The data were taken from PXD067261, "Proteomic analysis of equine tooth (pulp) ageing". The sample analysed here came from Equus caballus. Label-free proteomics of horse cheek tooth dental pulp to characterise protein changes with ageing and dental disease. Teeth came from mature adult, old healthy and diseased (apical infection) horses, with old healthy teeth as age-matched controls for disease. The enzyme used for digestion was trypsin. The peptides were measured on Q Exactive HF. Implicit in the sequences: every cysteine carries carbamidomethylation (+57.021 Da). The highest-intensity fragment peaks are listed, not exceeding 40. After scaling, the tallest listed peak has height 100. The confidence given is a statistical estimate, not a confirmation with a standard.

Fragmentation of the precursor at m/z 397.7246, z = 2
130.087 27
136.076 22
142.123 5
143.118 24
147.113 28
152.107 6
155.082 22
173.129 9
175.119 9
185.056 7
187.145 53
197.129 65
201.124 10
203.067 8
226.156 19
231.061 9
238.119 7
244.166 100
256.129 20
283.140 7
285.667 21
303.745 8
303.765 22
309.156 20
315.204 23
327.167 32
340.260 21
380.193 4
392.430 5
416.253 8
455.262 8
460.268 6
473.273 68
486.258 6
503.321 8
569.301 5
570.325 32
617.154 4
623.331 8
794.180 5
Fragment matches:
- 130.087: y1-NH3
- 147.113: y1
- 155.082: internal PG
- 197.129: a2
- 226.156: y2-H2O
- 238.119: internal PGT-H2O
- 244.166: y2
- 256.129: internal PGT
- 285.667: y6++
- 315.204: y3
- 327.167: internal PGTA
- 416.253: y4
- 455.262: y5-H2O
- 473.273: y5
- 570.325: y6
Peptide: [Gln->pyro-Glu]-QIPGTAPK
ID confidence: high
Calculated mass: 793.4334 Da
Share of listed intensity explained: 62%
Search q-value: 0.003
Measured neutral mass: 793.435 Da
Stretches of unproven order: Q1-I2